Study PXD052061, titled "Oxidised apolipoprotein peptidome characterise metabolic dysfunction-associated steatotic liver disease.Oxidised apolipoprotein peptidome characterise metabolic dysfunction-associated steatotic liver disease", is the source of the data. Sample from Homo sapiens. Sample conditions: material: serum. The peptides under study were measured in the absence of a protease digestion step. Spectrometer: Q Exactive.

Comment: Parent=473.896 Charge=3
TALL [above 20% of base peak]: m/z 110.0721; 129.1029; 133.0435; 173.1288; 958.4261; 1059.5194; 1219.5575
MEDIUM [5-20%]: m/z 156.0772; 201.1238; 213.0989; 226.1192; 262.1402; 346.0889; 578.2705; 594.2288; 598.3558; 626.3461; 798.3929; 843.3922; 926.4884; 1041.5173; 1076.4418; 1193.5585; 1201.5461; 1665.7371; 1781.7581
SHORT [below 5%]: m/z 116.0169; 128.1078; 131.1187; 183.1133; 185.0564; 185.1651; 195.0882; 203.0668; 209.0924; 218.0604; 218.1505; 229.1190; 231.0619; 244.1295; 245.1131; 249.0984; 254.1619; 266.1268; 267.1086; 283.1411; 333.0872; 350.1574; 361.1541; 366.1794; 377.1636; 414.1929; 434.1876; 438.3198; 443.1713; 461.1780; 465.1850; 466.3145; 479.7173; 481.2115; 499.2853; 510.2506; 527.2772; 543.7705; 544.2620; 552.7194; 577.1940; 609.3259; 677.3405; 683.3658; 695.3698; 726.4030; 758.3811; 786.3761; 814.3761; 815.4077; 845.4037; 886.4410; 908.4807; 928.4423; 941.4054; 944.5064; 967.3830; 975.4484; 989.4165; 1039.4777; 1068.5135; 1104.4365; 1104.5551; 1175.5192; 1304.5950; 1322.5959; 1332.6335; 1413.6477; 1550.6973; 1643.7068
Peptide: SLC(cam)PRLVC(cam)GDKD (confidence 99%)
PTMs: carbamidomethylation on C3 and carbamidomethylation on C8
Monoisotopic mass: 1418.6646 Da
Bonds covered: 6 of 11
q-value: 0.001
Organism: Homo sapiens
Precursor neutral mass: 1418.666 Da
Stretches of unproven order: P4-C8, K11-D12
What each peak is: 262.1402: y2, 377.1636: y3, 434.1876: y4, 1059.5194: y9, 1219.5575: y10, 1332.6335: y11, 201.1238: b2, 361.1541: b3, 244.1295: y2-H2O, 245.1131: y2-NH3, 577.1940: y5-NH3, 1041.5173: y9-H2O, 1201.5461: y10-H2O, 183.1133: b2-H2O, 173.1288: a2, 218.0604: internal C(cam)G, 254.1619: internal PR, 333.0872: internal C(cam)GD, 414.1929: internal C(cam)PR, 461.1780: internal C(cam)GDK, 466.3145: internal PRLV, 527.2772: internal LC(cam)PR, 626.3461: internal PRLVC(cam), 683.3658: internal PRLVC(cam)G, 133.0435: immonium C(cam)